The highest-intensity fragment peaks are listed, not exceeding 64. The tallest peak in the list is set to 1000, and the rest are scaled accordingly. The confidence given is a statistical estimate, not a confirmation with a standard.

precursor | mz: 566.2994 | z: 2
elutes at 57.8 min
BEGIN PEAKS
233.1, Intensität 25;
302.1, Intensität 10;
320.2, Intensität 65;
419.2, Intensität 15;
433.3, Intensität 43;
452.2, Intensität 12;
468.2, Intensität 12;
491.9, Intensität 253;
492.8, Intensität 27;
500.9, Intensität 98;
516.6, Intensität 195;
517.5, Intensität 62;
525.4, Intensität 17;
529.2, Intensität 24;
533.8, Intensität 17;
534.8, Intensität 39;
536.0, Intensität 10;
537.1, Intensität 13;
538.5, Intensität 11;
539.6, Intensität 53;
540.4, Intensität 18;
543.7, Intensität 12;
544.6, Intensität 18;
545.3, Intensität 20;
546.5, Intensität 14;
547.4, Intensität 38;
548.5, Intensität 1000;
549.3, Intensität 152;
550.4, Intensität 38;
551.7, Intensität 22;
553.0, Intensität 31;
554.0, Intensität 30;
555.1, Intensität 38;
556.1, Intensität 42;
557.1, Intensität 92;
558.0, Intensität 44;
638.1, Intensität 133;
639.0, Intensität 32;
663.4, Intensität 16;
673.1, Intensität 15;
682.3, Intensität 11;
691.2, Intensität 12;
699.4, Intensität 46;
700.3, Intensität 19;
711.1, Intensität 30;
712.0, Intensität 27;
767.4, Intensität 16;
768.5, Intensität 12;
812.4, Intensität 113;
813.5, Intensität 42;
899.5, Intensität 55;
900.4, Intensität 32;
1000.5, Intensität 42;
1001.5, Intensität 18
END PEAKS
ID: QLAQEELSTL [90%]
PTMs: none
Chemical formula: C48H82N12O19
Calculated monoisotopic mass: 1130.5819 Da
Intensity explained: 18%
Bonds covered: 4 of 9
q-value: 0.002
Order not shown by the fragments: Q1-E6
Fragment ions:
ion	m/z
y(2)	233.1
y(3)	320.2
y(4)	433.3
parent-H2O++	557.1
b(6)	699.4
b(6) 13C	700.3
b(7)	812.4
b(7) 13C	813.5
b(8)	899.5
b(8) 13C	900.4
b(9)	1000.5
b(9) 13C	1001.5

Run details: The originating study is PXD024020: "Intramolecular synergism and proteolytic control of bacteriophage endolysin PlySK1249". Species listed for the study: Streptococcus agalactiae FSL S3-026 and Streptococcus dysgalactiae subsp. equisimilis SK1249. Proteins were subjected to digestion with trypsin. MS2 resolution: low (0.5 m/z tolerance).